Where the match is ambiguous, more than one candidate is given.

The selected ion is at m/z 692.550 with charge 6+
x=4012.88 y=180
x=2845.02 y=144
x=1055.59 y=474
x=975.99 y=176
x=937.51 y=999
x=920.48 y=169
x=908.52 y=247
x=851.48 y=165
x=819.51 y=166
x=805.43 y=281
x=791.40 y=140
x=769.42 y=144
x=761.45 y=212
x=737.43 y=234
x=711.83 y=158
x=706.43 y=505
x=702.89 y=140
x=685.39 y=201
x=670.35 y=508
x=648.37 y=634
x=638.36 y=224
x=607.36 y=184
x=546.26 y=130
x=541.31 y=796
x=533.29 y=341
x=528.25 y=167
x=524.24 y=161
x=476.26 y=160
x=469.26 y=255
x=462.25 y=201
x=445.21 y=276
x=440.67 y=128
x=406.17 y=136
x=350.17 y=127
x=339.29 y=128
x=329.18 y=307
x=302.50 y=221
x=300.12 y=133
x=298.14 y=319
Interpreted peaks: 462.25 is y(4); 533.29 is y(5); 670.35 is y(6); 769.42 is y(7); 937.51 is y(9); 469.26 is y(9) 2+; 541.31 is b(4); 638.36 is b(5); 737.43 is b(6); 851.48 is b(7); 920.48 is y(9)-NH3; 298.14 is int(PAE); 445.21 is int(PAEF); 476.26 is int(PAVHA); 546.26 is int(PAEFT)
Best candidate: [+57.0215]-LRVDPVNFKLLSHC[+57.0215]LLVTLAAHLPAEFTPAVHASLDK
Confidence: long shot
Could also be: none
Precursor neutral mass: 4149.256 Da

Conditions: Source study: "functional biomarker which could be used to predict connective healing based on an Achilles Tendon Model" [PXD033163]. Origin (species): Homo sapiens. Pulverized tendon solubilized in urea/NaCl/ProteaseMAX with bead disruption, reduced, alkylated, trypsin digested overnight, C18 cleanup; C18 EASY-spray nanoLC on Ultimate 3000 with Q Exactive HF, data-dependent HCD; label-free quantification. Recorded for this sample: material: Achilles tendon biopsy; clinical group: acute Achilles tendon rupture; method: C18 nanoLC, Q Exactive HF, data-dependent HCD. Cleavage enzyme: trypsin. Precursor fragmentation: HCD.